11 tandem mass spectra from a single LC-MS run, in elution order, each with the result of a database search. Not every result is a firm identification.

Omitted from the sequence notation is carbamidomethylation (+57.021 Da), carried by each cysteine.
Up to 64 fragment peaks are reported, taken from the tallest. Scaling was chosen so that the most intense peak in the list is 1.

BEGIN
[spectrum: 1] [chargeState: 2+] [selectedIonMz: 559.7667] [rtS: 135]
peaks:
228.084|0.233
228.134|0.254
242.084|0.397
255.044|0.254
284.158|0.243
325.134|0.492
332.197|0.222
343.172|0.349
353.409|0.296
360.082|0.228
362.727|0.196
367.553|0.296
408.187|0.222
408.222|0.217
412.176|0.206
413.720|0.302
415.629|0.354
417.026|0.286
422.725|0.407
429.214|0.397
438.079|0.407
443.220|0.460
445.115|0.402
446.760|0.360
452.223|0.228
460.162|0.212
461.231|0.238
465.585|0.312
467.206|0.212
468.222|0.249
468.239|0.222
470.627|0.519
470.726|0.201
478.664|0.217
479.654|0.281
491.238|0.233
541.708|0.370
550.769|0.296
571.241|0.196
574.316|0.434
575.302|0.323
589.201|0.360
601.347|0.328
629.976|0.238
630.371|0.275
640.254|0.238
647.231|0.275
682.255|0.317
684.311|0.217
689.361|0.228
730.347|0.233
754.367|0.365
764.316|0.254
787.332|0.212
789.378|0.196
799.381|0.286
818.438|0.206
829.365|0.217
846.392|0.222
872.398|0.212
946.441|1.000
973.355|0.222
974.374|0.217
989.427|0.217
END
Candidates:
#1 ATEENLENAK (prob. 65%)
Measured neutral mass: 1117.519 Da
Peak identities: 332.197 (y3); 461.231 (y4); 574.316 (y5); 946.441 (y8); 787.332 (b7); 443.220 (y4-H2O); 799.381 (y7-H2O); 550.769 (p-H2O^2+)

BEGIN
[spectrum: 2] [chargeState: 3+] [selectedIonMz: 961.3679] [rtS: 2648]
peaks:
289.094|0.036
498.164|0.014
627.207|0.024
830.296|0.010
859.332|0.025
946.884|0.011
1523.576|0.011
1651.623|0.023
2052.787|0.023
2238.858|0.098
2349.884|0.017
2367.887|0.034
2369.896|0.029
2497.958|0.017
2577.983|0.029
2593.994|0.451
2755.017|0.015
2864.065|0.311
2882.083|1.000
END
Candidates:
#1 QCPEEGECQIQEDHCGDMFACGPK (prob. 90%)
Mods: only the fixed ones
Theoretical neutral mass: 2881.0870 Da
Cleavages seen: 7 of 23
Measured neutral mass: 2881.082 Da
Peak identities: 1523.576 (y13); 1651.623 (y14); 946.884 (y16^2+); 2052.787 (y17); 2238.858 (y19); 2367.887 (y20); 2593.994 (y22); 289.094 (b2); 830.296 (b7); 2349.884 (y20-H2O); 498.164 (b4-NH3); 627.207 (b5-NH3); 2882.083 (p)

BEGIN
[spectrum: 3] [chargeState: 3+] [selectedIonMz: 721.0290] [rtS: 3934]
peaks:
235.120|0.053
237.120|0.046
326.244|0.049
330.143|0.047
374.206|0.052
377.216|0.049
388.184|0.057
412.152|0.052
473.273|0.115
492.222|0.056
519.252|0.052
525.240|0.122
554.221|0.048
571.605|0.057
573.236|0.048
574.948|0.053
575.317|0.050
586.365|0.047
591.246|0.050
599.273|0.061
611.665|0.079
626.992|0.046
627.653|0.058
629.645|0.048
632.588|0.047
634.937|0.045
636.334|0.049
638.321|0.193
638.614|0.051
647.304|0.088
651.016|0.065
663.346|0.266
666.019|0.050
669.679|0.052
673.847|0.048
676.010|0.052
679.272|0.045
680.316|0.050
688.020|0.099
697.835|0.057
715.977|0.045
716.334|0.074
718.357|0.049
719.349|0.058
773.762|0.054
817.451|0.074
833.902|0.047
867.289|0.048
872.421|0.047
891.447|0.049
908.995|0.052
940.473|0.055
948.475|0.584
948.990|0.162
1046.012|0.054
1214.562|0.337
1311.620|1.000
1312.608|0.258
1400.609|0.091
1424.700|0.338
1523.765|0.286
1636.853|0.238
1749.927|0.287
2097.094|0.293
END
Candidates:
#1 TYM(+15.99)LLVLPHEGASLQDTEK (prob. 99%)
Mods: oxidation on M3
Theoretical neutral mass: 2160.0773 Da
Cleavages seen: 10 of 18
Measured neutral mass: 2160.065 Da
Peak identities: 492.222 (y4); 891.447 (y8); 948.475 (y9); 1214.562 (y11); 1311.620 (y12); 1424.700 (y13); 1523.765 (y14); 1636.853 (y15); 1749.927 (y16); 948.990 (y17^2+); 412.152 (b3); 525.240 (b4); 638.321 (b5); 716.334 (y6-NH3); 599.273 (y11-NH3^2+); 647.304 (y12-H2O^2+); 940.473 (y17-NH3^2+); 237.120 (a2); 235.120 (int(PH)); 326.244 (int(LLV))

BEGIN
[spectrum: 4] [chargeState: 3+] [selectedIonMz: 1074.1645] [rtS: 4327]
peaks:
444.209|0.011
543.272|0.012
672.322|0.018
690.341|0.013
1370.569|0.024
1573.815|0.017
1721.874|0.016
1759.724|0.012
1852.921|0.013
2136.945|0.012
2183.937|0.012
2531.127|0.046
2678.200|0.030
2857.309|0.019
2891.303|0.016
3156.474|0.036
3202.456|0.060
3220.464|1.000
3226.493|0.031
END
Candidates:
#1 DTINVFPHISHTVIM(+15.99)EPDSM(+15.99)GQFEVGCK (prob. 45%)
#2 DTINVFPHISHTVLM(+15.99)EPDSM(+15.99)GQFEVGCK (prob. 45%)
Measured neutral mass: 3219.472 Da
Peak identities (first sequence): 1370.569 (y12); 1759.724 (y15); 2183.937 (y19); 2531.127 (y22); 2678.200 (y23); 2891.303 (y25); 444.209 (b4); 543.272 (b5); 690.341 (b6); 1721.874 (b15); 2857.309 (b25); 3220.464 (p)

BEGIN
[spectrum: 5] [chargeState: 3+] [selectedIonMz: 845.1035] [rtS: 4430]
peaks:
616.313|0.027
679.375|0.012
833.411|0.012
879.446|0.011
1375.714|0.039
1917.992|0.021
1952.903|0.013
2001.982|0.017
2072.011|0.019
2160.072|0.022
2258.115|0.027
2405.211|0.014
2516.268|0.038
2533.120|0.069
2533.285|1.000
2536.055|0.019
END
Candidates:
#1 KMNELGEEVKPHFMAIFSAVQK (prob. 90%)
Mods: none
Theoretical neutral mass: 2532.2869 Da
Cleavages seen: 6 of 21
Measured neutral mass: 2532.289 Da
Peak identities: 679.375 (y6); 1375.714 (y12); 1917.992 (y17); 2405.211 (y21); 616.313 (b5); 2001.982 (b17); 2160.072 (b19); 2072.011 (b18-NH3); 2533.285 (p)

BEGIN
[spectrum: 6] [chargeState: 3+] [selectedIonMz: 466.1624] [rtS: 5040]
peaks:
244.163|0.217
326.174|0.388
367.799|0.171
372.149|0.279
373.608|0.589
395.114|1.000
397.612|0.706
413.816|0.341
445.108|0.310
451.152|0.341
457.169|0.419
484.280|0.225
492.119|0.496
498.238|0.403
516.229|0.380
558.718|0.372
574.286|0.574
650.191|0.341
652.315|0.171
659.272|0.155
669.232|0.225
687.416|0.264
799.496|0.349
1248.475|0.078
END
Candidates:
#1 MYCMCVCGCR (prob. 45%)
Measured neutral mass: 1395.465 Da
Peak identities: no assignments

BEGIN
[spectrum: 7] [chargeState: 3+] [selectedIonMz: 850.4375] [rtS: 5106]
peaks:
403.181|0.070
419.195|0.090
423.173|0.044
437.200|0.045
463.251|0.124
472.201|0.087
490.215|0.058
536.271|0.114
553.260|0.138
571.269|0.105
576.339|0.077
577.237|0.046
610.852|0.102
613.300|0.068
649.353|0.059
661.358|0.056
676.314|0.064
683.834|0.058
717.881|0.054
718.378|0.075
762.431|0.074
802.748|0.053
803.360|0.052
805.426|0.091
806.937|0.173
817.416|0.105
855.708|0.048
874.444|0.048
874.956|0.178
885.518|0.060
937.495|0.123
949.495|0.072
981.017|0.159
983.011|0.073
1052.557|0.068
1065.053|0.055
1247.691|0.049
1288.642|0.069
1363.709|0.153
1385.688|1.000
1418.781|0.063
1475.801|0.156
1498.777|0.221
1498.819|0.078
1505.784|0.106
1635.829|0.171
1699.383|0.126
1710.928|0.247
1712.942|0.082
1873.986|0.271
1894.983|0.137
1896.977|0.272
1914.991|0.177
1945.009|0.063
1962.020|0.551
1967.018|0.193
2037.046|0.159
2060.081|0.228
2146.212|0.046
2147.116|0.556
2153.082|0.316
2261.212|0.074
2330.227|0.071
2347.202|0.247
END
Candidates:
#1 DSSISVSYVIIPMTLGNHM(+15.99)IEVK (prob. 60%)
#2 DSSISVSYVIIPM(+15.99)TLGNHMIEVK (prob. 30%)
Measured neutral mass: 2548.291 Da
Peak identities (first sequence): 1288.642 (y11); 1385.688 (y12); 1498.777 (y13); 1710.928 (y15); 1873.986 (y16); 937.495 (y16^2+); 981.017 (y17^2+); 2060.081 (y18); 2147.116 (y19); 2347.202 (y21); 403.181 (b4); 490.215 (b5); 676.314 (b7); 1065.053 (y19-H2O^2+); 2330.227 (y21-NH3); 472.201 (b5-H2O); 571.269 (b6-H2O); 1896.977 (b18-H2O); 437.200 (int(SVSY)); 463.251 (int(SYVI))

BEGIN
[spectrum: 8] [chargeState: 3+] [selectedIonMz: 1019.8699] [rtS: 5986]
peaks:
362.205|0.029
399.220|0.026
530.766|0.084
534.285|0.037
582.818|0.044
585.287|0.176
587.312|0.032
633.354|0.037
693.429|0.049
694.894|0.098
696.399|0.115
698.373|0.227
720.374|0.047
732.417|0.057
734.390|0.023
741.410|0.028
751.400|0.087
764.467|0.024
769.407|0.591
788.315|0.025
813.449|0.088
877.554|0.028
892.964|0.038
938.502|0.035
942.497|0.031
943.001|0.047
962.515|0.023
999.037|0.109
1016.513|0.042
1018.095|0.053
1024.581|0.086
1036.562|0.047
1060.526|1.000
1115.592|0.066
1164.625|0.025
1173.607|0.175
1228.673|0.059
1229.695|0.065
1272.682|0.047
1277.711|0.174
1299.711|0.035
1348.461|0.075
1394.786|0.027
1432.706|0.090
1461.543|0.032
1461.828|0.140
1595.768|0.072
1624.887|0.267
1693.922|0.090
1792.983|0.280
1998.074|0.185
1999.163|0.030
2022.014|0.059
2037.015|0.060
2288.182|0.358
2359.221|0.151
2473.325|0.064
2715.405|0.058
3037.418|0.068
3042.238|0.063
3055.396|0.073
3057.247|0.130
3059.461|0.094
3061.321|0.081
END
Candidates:
#1 NGPQLSRLYSGAIGEQRGLPTDESSLGVR (prob. 35%)
Measured neutral mass: 3056.588 Da
Peak identities: 1060.526 (y10); 530.766 (y10^2+); 1173.607 (b11); 587.312 (b11^2+); 943.001 (b18^2+); 1998.074 (b19); 962.515 (y19-H2O^2+); 2288.182 (y22-NH3)

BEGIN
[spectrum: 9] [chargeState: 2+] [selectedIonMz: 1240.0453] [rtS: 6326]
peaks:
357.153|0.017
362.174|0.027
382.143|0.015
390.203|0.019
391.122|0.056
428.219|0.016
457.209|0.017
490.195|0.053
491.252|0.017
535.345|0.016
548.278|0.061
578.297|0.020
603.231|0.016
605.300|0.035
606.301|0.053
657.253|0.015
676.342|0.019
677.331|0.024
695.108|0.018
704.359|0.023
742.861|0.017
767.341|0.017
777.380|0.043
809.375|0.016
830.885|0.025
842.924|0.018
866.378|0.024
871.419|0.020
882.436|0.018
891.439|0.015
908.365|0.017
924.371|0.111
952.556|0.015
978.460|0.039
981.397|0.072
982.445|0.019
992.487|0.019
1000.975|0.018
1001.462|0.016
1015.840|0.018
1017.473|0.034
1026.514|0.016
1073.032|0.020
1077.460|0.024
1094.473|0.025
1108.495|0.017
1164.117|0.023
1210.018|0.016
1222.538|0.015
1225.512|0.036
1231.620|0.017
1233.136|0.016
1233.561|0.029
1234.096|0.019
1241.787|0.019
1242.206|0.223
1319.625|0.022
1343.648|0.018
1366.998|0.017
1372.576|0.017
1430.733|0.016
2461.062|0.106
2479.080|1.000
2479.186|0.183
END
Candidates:
#1 DSMGVFTDAGLMFESNTAGGTNTR (prob. 99%)
Mods: none
Theoretical neutral mass: 2478.0791 Da
Cleavages seen: 15 of 23
Measured neutral mass: 2478.076 Da
Peak identities: 390.203 (y3); 491.252 (y4); 548.278 (y5); 605.300 (y6); 676.342 (y7); 777.380 (y8); 891.439 (y9); 978.460 (y10); 391.122 (b4); 490.195 (b5); 924.371 (b9); 981.397 (b10); 1094.473 (b11); 1225.512 (b12); 1372.576 (b13); 2479.080 (p)

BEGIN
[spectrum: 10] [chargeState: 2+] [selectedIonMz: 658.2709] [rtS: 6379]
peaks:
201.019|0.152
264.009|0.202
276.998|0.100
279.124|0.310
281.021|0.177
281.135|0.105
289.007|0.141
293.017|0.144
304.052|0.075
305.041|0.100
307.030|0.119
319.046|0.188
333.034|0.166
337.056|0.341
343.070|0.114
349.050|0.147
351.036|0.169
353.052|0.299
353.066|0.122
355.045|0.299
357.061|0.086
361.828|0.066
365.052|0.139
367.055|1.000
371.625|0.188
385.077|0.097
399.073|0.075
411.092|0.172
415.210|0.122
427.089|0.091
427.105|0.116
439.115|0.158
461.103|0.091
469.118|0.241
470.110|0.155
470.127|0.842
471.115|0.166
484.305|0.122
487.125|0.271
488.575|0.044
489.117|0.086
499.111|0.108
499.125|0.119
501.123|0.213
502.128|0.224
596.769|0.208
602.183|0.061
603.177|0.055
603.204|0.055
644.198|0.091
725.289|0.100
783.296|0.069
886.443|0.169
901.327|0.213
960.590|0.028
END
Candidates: none found
Measured neutral mass: 1314.527 Da

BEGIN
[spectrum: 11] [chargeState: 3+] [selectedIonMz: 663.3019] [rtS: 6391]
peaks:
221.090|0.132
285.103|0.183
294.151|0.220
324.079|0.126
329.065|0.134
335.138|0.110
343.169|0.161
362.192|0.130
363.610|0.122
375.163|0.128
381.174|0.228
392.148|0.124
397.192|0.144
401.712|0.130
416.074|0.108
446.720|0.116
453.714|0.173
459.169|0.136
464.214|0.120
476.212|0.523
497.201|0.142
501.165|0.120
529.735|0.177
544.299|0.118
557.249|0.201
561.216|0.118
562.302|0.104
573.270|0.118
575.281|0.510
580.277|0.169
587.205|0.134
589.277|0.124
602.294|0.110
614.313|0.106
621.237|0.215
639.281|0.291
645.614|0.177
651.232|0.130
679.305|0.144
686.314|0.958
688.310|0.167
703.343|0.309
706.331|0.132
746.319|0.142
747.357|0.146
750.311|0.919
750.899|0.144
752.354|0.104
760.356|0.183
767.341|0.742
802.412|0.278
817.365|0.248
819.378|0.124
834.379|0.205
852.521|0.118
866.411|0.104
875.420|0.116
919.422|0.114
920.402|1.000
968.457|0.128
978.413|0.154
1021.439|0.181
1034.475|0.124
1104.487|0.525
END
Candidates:
#1 ADFKVDEDTTVQVDMM(+15.99)K (prob. 60%)
#2 ADFKVDEDTTVQVDM(+15.99)MK (prob. 30%)
Measured neutral mass: 1986.884 Da
Peak identities (first sequence): 294.151 (y2); 639.281 (y5); 767.341 (y6); 866.411 (y7); 920.402 (b8); 1021.439 (b9); 575.281 (y5-CH4SO); 703.343 (y6-CH4SO); 750.311 (y6-NH3); 375.163 (y6-H2O^2+); 802.412 (y7-CH4SO); 819.378 (y14-NH3^2+); 1104.487 (b10-H2O); 459.169 (int(VDED))

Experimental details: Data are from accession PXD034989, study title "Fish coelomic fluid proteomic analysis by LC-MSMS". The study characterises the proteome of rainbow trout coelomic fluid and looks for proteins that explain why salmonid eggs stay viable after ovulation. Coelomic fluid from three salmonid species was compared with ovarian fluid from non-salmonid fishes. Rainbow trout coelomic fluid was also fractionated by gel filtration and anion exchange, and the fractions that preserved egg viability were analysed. Enzyme used for proteolysis: trypsin. The measurements were made on timsTOF Pro.